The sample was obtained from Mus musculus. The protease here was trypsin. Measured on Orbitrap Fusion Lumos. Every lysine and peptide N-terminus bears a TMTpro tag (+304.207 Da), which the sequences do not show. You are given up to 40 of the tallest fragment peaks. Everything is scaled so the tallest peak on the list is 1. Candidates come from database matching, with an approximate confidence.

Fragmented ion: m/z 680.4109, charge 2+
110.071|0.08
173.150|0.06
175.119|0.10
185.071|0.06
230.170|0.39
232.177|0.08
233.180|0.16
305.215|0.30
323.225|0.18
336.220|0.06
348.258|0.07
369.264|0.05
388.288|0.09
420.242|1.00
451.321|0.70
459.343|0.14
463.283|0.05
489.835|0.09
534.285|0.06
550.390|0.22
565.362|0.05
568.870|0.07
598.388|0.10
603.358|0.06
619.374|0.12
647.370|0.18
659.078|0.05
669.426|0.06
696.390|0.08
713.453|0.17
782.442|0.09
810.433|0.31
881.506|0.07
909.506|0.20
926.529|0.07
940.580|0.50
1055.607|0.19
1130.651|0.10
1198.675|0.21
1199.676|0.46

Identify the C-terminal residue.
Lysine (K).

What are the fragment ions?
451.321 y1+
550.390 y2+
713.453 y3+
940.580 y6+
420.242 b1+
534.285 b3+
647.370 b4+
810.433 b5+
909.506 b6+
619.374 a4+
782.442 a5+
881.506 a6+
305.215 cleaved tag

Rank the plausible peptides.
  N[Deamidated]GGLYVK [near certain]

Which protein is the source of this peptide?
Uncharacterized aarF domain-containing protein kinase 5 (Adck5, Q80V03), residues 141 to 147.

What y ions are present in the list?
y1, y2, y3 and y6.

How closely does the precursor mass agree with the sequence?
Against the calculated m/z of 680.4100, the error is +1.3 ppm.

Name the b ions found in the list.
b1, b3, b4, b5 and b6.